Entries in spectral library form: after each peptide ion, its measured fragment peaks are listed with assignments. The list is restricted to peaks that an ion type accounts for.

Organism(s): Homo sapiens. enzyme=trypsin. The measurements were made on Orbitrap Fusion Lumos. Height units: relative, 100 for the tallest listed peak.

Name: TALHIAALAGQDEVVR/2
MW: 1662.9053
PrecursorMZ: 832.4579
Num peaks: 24
173.091 4 b2
175.118 10 y1
223.155 15 internal LH-28
244.093 6 internal QD
251.149 17 internal LH
322.184 4 internal ALH
395.240 17 a4
423.234 44 b4
502.299 8 y4
508.322 9 a5
536.317 22 b5
607.355 12 b6
678.395 11 b7
689.876 13 y13^2+
746.412 4 y14^2+
791.477 6 b8
802.406 22 y7
862.508 5 b9
873.440 27 y8
986.524 25 y9
1057.561 35 y10
1128.598 100 y11
1241.681 45 y12
1378.736 9 y13
Confidence: 0.99

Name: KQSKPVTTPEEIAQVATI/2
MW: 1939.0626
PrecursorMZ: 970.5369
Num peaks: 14
233.149 21 y2
356.146 34 internal PEE
472.290 37 b4
613.328 42 b11^2+
669.865 28 b12^2+
705.385 39 b13^2+
769.420 100 b14^2+
818.948 45 b15^2+
854.462 24 b16^2+
870.499 63 b8
905.001 30 b17^2+
1225.650 19 b11
1338.726 37 b12
1409.754 29 b13
Confidence: 0.99